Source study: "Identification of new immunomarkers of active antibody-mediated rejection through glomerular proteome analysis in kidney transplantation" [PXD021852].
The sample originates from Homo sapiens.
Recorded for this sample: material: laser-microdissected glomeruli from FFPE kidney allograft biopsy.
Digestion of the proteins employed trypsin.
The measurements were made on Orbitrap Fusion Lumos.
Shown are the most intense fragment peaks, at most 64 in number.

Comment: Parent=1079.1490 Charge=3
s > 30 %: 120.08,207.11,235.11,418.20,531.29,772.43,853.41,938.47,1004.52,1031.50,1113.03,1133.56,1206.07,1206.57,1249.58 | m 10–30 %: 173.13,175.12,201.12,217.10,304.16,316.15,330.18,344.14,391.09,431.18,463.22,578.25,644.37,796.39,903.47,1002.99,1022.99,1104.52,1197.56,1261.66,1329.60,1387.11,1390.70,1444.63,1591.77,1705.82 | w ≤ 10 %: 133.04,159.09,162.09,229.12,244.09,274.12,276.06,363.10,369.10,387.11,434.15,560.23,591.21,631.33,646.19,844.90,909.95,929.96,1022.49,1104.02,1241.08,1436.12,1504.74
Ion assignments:
mz,ion
1031.50,y18(2+)
1113.03,y19(2+)
1004.52,y8
1206.57,y20(2+) 13C
235.11,b2
1133.56,y9
120.08,immonium F
938.47,y16(2+)
531.29,y4
207.11,a2
1249.58,y21(2+)
772.43,y6
1206.07,y20(2+)
418.20,y3
853.41,y14(2+)
903.47,y7
1261.66,y10
644.37,y5
330.18,b3-H2O
175.12,y1
1022.99,y18-NH3(2+)
1104.52,y19-NH3(2+)
217.10,b2-H2O
463.22,b4
1444.63,y24(2+)
1329.60,y22(2+)
344.14,internal-LDD
578.25,b5
1002.99,y17(2+)
1705.82,y14
173.13,internal-SL-CO
316.15,internal-SLD
1387.11,y23(2+)
796.39,y13(2+)
201.12,internal-SL
431.18,internal-SLDD
1390.70,y11
304.16,y2
391.09,internal-DDC[Carbamidomethyl]
1591.77,y13
1197.56,y20-NH3(2+)
159.09,immonium W
1504.74,y12
1022.49,y18-H2O(2+)
929.96,y16-NH3(2+)
1241.08,y21-NH3(2+)
274.12,internal-SW
1104.02,y19-H2O(2+)
244.09,internal-NE
844.90,y14-NH3(2+)
229.12,internal-LD
631.33,y10(2+)
1436.12,y24-NH3(2+)
363.10,internal-DC[Carbamidomethyl]S
560.23,b5-H2O
909.95,y15(2+)
276.06,internal-DC[Carbamidomethyl]
434.15,internal-C[Carbamidomethyl]SW
133.04,immonium C(cam)
Potential peptides:
- FSLDDC[Carbamidomethyl]SWYGEGINSNEKETMQILNER (confidence 0.99)
Mods: carbamidomethylation on C6
Chemical formula: C137H207N37O50S2
Theoretical neutral mass: 3234.4234 Da
Precursor mass error: +0.5 ppm
Protein match: Keratin, type I cytoskeletal 39 (KRT39, Q6A163)
Protein's organism: Homo sapiens
Neutral mass: 3234.425 Da